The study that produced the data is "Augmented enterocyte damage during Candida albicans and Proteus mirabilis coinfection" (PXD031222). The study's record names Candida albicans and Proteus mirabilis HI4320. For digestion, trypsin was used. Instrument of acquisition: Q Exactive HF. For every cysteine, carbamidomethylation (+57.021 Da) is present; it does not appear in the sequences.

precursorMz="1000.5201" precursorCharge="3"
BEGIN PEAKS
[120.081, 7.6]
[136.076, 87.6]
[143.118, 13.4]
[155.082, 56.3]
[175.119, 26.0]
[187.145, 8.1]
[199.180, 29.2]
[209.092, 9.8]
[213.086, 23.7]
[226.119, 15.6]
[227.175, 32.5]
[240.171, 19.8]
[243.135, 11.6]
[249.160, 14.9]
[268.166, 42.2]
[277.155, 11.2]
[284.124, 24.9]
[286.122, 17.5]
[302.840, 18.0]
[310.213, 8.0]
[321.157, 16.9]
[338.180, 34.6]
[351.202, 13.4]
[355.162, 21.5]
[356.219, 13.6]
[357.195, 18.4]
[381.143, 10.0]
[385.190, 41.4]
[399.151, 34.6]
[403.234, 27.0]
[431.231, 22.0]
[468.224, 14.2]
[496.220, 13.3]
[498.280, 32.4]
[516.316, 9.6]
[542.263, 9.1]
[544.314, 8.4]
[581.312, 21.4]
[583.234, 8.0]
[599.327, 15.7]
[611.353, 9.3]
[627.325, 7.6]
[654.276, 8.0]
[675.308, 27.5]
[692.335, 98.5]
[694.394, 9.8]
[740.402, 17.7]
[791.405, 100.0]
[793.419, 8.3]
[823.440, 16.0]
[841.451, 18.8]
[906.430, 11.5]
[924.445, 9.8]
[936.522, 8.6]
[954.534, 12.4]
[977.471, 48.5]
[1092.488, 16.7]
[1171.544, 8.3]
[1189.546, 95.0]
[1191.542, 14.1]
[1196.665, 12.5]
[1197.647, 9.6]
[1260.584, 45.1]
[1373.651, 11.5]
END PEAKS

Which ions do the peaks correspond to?
175.119 (y1 +R); 338.180 (y2 +Y); 692.335 (y5 +PQE); 791.405 (y6 +V); 906.430 (y7 +D); 977.471 (y8 +A); 1092.488 (y9 +D); 1189.546 (y10 +P); 1260.584 (y11 +A); 1373.651 (y12 +I); 227.175 (b2 +IL); 356.219 (b3 +E); 740.402 (b7); 954.534 (b9 +LT); 1196.665 (b11 +IE); 321.157 (y2-NH3); 675.308 (y5-NH3); 1171.544 (y10-H2O); 936.522 (b9-H2O); 199.180 (a2); 155.082 (internal PG); 213.086 (internal PD); 226.119 (internal PQ); 243.135 (internal LE); 249.160 (internal LY-CO); 268.166 (internal PGL); 277.155 (internal LY); 284.124 (internal EPG); 286.122 (internal PGM); 355.162 (internal PQE); 385.190 (internal PGMV); 399.151 (internal PDAD); 431.231 (internal PGLY); 544.314 (internal PGLYI); 136.076 (immonium Y)

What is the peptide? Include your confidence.
ILEPGMVLTIEPGLYIAPDADVPQEYR, strong, 95%

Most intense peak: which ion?
The peak at m/z 791.405 is assigned to y6, which represents the last 6 residues (VPQEYR), charge 1+.

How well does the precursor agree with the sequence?
Calculation gives m/z 1000.5193, hence an error of +0.8 ppm.